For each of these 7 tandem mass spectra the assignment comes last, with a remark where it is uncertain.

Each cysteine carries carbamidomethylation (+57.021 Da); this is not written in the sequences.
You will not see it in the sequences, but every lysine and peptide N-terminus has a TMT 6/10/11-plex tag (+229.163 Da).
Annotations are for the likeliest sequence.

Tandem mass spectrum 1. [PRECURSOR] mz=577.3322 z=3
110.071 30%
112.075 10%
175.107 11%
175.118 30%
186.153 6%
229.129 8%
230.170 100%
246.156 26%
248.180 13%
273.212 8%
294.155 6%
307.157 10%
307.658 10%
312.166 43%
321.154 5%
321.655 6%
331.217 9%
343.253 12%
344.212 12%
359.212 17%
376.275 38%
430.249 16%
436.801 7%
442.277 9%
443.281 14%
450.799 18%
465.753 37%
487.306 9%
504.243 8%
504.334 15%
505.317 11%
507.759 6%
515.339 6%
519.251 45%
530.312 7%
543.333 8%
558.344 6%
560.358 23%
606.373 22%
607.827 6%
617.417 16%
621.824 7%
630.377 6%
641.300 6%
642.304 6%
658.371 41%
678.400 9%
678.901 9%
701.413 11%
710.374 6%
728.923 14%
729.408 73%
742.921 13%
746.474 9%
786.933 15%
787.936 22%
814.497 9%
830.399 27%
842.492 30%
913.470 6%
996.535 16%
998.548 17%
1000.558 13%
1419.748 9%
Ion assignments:
  230.170 whole tag
  519.251 y5
  175.118 y1
  830.399 y8
  246.156 y2
  606.373 b7(2+)
  450.799 b4(2+)
  359.212 b1
  430.249 b2
  742.921 b10(2+)
  331.217 a1
  678.901 b9(2+)+i
  678.400 b9(2+)
  543.333 b3
  229.129 y2-17
  515.339 a3
Candidate: EALKPVDSGEAR - strong, 90%

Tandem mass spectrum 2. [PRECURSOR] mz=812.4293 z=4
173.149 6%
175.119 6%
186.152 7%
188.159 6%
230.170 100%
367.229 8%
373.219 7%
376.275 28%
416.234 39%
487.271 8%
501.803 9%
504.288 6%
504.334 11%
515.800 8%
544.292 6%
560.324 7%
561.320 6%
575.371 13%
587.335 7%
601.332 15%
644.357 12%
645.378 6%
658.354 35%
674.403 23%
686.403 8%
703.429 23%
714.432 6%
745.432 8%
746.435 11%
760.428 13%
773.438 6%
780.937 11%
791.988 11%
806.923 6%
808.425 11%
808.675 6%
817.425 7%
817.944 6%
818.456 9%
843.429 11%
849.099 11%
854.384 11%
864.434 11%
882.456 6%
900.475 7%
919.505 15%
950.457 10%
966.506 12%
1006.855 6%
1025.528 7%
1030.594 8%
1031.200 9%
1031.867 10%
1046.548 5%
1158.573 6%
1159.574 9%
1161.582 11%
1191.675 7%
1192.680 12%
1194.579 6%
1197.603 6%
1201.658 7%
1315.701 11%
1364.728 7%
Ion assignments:
  230.170 whole tag
  416.234 b2
  658.354 b9(2+)
  376.275 y1
  703.429 y4
  674.403 y8(2+)
  601.332 b8(2+)
  919.505 y6
  760.428 y10(2+)
  575.371 y3
  966.506 y14(2+)
  864.434 b13(2+)
  504.334 y2
  1315.701 b9
  950.457 b15(2+)
  818.456 y5
  1030.594 b6
  686.403 y4-17
  515.800 b6(2+)
  487.271 b3
  1201.658 b8
  544.292 b4
  806.923 b12(2+)
  882.456 y12(2+)
  817.944 y11(2+)
  645.378 internal DAKT
Candidate: ADAGKEGNNPAEN[Deamidated]GDAKTDQAQK - very strong, 99%

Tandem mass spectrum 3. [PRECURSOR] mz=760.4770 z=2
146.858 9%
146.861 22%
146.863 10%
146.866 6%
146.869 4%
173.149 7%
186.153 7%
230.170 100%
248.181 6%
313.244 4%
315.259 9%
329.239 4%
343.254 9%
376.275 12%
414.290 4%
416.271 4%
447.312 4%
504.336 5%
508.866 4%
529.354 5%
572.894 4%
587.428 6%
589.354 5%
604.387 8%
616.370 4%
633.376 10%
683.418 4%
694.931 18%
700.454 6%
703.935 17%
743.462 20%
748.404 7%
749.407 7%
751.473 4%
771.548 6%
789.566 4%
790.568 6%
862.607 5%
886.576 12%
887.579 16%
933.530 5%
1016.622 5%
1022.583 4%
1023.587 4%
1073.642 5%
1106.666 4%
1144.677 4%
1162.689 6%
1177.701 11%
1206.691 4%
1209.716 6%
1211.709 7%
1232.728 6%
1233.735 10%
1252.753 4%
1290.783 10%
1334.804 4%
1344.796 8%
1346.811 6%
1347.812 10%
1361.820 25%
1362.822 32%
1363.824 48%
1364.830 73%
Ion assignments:
  230.170 whole tag
  887.579 b4+i
  376.275 y1
  886.576 b4
  633.376 y4
  315.259 a1
  343.254 b1
  749.407 y5+i
  748.404 y5
  771.548 b3
  504.336 y3
  414.290 b2
  447.312 y2
Candidate: IAKDEGAK isolated at M+1 - strong, 90%

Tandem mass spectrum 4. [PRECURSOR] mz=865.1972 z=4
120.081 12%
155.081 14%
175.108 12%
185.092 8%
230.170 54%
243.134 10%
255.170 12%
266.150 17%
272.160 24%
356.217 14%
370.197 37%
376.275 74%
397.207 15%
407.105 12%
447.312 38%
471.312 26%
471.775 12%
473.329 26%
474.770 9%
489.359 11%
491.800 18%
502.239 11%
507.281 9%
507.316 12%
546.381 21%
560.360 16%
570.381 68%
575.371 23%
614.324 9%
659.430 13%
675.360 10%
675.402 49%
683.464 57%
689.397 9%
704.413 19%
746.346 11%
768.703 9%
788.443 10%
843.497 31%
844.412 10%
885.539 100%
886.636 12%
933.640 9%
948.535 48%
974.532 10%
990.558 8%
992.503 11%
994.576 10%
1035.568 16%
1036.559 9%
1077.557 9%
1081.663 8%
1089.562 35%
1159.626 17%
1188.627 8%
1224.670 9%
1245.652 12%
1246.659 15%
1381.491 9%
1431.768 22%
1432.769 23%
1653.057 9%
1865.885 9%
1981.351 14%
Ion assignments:
  376.275 y1
  570.381 b4
  683.464 b5
  230.170 whole tag
  948.535 y6
  447.312 y2
  1089.562 b8
  843.497 b6
  471.312 b3
  575.371 y3
  1432.769 y11+i
  1431.768 y11
  704.413 y4
  1035.568 y7
  1246.659 b10+i
  397.207 internal PGIE
  407.105 internal CMD
  120.081 imm(F)
  1245.652 b10
  974.532 b7
  474.770 y6(2+)
  1036.559 y7+i
  1188.627 b9
Candidate: AAVVLCMDVGFTMSNSIPGIESPFEQAK isolated at M+1 - very strong, 98%

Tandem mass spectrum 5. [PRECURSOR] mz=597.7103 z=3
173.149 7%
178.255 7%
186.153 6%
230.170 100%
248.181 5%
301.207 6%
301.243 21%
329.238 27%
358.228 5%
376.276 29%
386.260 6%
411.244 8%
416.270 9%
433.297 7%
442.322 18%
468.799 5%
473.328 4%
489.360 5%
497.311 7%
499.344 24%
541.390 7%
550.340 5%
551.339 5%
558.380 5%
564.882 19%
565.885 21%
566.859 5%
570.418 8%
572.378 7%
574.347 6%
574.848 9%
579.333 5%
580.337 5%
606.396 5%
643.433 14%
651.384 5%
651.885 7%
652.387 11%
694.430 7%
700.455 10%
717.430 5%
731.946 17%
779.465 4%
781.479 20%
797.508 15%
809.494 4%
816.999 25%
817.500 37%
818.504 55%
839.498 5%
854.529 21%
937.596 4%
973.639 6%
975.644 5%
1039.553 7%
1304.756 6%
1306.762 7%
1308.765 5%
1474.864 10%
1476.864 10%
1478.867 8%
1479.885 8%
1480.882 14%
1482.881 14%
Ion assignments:
  230.170 whole tag
  376.276 y1
  329.238 b1
  301.243 a1
  854.529 y7
  797.508 y6
  643.433 y4
  652.387 b9(2+)+2i
  700.455 y5
  416.270 b2
  574.848 b7(2+)+i
  651.885 b9(2+)+i
  497.311 b5(2+)
  574.347 b7(2+)
  468.799 b4(2+)
  551.339 a3
  651.384 b9(2+)
  489.360 y2
  606.396 y8(2+)
  580.337 b3+i
  579.333 b3
Candidate: VSYKGPGPGIK isolated at M+1 - very strong, 99%

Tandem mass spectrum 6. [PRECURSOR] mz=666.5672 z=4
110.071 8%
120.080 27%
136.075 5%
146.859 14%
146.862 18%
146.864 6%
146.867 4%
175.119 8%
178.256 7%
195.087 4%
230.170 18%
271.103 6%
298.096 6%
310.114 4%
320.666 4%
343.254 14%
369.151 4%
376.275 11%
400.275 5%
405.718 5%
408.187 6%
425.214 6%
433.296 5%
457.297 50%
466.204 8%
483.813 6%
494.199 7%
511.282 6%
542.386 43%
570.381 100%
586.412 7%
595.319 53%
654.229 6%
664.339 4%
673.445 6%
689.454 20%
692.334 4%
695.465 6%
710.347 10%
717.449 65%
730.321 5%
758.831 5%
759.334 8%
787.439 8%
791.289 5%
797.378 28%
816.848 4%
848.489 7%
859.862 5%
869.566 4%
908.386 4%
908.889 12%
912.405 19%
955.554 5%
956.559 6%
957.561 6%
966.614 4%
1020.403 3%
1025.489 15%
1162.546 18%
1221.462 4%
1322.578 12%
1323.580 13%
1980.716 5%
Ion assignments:
  570.381 b4
  717.449 b5
  595.319 y5
  457.297 b3
  542.386 a4
  797.378 y7
  120.080 imm(F)
  689.454 a5
  912.405 y8
  1162.546 y10
  230.170 whole tag
  1025.489 y9
  343.254 b1
  1323.580 y11+i
  1322.578 y11
  710.347 y6
  110.071 imm(H)
  175.119 y1
  759.334 y13(2+)+i
  494.199 internal PSDGH
  848.489 b6
  654.229 internal PSDGHC
  408.187 y3-17
  298.096 internal HC
  425.214 y3
  136.075 imm(Y)
  400.275 b2
  859.862 y15(2+)
  758.831 y13(2+)
  730.321 y12(2+)
  692.334 y6-18
  195.087 internal GH
  908.386 y16(2+)
  310.114 internal DGH
Candidate: LGGIFMPSDGHCHLDSN[Deamidated]GLYSR - very strong, 99%

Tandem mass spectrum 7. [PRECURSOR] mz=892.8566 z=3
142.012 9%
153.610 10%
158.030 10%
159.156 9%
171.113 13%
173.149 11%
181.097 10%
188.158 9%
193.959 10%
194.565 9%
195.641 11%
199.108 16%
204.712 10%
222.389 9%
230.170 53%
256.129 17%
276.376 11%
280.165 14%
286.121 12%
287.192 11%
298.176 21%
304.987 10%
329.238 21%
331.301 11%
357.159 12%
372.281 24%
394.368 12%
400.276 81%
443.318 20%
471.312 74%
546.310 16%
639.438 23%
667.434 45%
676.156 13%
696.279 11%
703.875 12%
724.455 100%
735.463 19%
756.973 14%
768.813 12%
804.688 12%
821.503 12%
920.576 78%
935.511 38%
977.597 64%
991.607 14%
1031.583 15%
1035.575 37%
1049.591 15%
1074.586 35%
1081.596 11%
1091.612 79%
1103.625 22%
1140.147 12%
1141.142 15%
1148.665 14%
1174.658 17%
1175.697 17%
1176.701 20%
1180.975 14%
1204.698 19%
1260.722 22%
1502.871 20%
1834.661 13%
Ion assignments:
  724.455 b6
  400.276 b2
  1091.612 y10
  920.576 b8
  471.312 b3
  977.597 b9
  230.170 whole tag
  667.434 b5
  1074.586 y10-17
  372.281 a2
  639.438 a5
  1103.625 y22(2+)
  329.238 b1
  298.176 internal PTV
  1176.701 b11+i
  443.318 a3
  735.463 y6
  1204.698 y11
  256.129 internal GPT
  1174.658 y24(2+)
  1175.697 b11
  199.108 internal PT
  546.310 y10(2+)
  280.165 internal PTV-18
  171.113 internal PT-28
  286.121 internal PMG
  357.159 internal PMGA
  821.503 b7
  181.097 internal PT-18
Candidate: VAAPVGPVGPTPTVLPMGAPVPR[Methyl]PR - moderate, 80%; or VAAPVGPVGPTPTVLPMGAPVPRPR[Methyl] - very weak, 10%
Localization is not certain.

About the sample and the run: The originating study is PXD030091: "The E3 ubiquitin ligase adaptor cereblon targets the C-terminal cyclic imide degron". The study covers Homo sapiens and Bos taurus. Sample conditions: strain: MM.1S; material: cells. Enzyme: trypsin. Instrument: Orbitrap Fusion Lumos, HCD.